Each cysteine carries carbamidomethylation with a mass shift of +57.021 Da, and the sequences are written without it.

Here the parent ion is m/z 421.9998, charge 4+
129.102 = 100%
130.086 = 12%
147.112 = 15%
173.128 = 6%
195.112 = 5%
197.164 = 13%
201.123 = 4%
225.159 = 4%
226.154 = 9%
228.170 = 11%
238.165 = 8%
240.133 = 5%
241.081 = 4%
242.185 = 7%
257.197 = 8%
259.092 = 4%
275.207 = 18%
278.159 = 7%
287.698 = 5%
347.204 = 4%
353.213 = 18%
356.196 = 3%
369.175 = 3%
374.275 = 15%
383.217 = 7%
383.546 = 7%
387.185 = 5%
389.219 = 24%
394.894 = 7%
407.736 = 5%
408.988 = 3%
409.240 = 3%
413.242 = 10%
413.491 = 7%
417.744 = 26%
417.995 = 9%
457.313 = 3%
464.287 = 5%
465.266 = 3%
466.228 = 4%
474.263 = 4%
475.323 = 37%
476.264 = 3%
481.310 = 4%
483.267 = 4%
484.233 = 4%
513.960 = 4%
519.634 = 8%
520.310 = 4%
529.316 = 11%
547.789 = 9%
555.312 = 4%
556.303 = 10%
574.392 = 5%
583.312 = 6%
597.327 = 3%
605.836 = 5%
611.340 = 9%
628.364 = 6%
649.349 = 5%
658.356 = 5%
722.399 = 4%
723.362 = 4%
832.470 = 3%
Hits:
1. KIKEEPKEEVTVKK | 0.99
PTMs: none
Mass error: -4.1 ppm
Matched intensity: 76%
Backbone bonds with an ion: 10 of 13
From protein: DNA-directed RNA polymerase III subunit RPC4 (POLR3D, P05423)
Residues: 66-79
Species: Homo sapiens
Neutral mass: 1683.970 Da
What each peak is: 129.102 is y1-18 | 130.086 is y1-17 | 147.112 is y1 | 173.128 is int(VT-28) | 201.123 is int(VT) | 225.159 is b2-17 | 226.154 is int(PK) | 228.170 is int(VK) | 238.165 is y4^2 | 241.081 is int(EE-18) | 242.185 is b2 | 257.197 is y2-18 | 259.092 is int(EE) | 275.207 is y2 | 278.159 is y7^3 | 287.698 is y5^2 | 353.213 is y9^3 | 369.175 is int(KEE-18) | 374.275 is y3 | 387.185 is int(KEE) | 407.736 is y7-18^2 | 417.744 is precursor-17^4 | 417.995 is precursor-17^4+i | 457.313 is y4-18 | 475.323 is y4 | 481.310 is b4-18 | 483.267 is b8-17^2 | 519.634 is y13^3 | 520.310 is y9-18^2 | 529.316 is y9^2 | 547.789 is b9-17^2 | 556.303 is b9^2 | 574.392 is y5 | 597.327 is b10-17^2 | 605.836 is b10^2 | 611.340 is b5-17 | 628.364 is b5 | 649.349 is y11-18^2 | 658.356 is y11^2 | 722.399 is y12^2 | 832.470 is y7

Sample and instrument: Source organism: Homo sapiens. The digest was prepared with trypsin. Dissociation method: HCD.